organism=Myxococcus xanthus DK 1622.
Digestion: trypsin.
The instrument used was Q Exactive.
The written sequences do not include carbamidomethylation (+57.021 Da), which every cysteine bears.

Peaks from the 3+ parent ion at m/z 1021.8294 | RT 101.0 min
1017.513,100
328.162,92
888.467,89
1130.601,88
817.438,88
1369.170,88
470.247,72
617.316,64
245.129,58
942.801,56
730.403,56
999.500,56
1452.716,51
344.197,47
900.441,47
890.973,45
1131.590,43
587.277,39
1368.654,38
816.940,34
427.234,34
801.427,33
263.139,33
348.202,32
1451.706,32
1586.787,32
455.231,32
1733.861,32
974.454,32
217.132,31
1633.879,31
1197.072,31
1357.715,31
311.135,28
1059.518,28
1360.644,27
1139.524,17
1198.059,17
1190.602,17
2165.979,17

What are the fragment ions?
470.247 [y4], 617.316 [y5 +F], 730.403 [y6 +L], 801.427 [y7 +A], 888.467 [y8 +S], 1017.513 [y9 +E], 1130.601 [y10 +L], 1357.715 [y12 +NL], 1586.787 [y14 +ND], 1733.861 [y15 +F], 2165.979 [y19], 1197.072 [y21++ +VQ], 1368.654 [y24++ +PFV], 328.162 [b3 +AQQ], 999.500 [y9-H2O], 311.135 [b3-NH3], 217.132 [int. PF-CO], 245.129 [int. PF], 344.197 [int. PFV]

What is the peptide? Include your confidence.
AQQPFVVQNCSAFNDNLLESALFGHTR
Assignment confidence: 99%

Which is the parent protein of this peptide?
Sigma-54 dependent transcriptional regulator, Fis family (MXAN_3381, Q1D6Z5), residues 253 to 279.

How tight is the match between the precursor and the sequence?
The expected m/z is 1021.8296, making the error -0.2 ppm.